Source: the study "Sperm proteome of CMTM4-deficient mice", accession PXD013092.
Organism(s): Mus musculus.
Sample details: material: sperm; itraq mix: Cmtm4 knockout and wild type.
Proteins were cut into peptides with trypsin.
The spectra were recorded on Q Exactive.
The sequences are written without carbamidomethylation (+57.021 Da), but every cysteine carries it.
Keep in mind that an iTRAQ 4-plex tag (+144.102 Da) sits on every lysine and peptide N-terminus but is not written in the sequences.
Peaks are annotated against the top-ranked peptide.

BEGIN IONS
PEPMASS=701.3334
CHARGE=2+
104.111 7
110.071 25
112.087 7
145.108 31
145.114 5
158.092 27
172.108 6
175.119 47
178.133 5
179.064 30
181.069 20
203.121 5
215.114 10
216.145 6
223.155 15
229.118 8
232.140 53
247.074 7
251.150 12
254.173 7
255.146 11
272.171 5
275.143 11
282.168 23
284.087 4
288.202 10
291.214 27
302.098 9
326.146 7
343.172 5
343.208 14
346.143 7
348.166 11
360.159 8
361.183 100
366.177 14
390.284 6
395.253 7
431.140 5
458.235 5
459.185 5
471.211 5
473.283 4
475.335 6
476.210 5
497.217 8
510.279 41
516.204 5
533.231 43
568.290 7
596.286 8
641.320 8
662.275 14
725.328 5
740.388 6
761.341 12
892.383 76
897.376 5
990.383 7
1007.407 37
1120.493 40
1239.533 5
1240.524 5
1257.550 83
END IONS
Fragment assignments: {"175.119": "y1+", "232.140": "y2+", "361.183": "y3+", "476.210": "y4+", "533.231": "y5+", "662.275": "y6+", "761.341": "y7+", "892.383": "y8+", "1007.407": "y9+", "1120.493": "y10+", "282.168": "b1+", "395.253": "b2+", "510.279": "b3+", "641.320": "b4+", "740.388": "b5+", "158.092": "y1-NH3+", "215.114": "y2-NH3+", "343.172": "y3-H2O+", "459.185": "y4-NH3+", "516.204": "y5-NH3+", "990.383": "y9-NH3+", "254.173": "a1+", "229.118": "ID internal", "247.074": "DM internal", "284.087": "EGD-H2O internal", "302.098": "EGD internal", "346.143": "DMV internal", "360.159": "IDM internal", "431.140": "EGDE internal", "110.071": "imm(H)", "112.087": "imm(R-NH3)", "145.108": "tag ion"}
Peptide call: HIDMVEGDEGR [99%]
Theoretical neutral mass: 1400.6476 Da; Precursor mass error: +3.3 ppm; Backbone bonds with an ion: 10 of 10; Protein match: Hexokinase-2 (Hk2, O08528); Position in protein: 244-254; Species: Mus musculus; Neutral mass: 1400.652 Da; Order taken from the database: none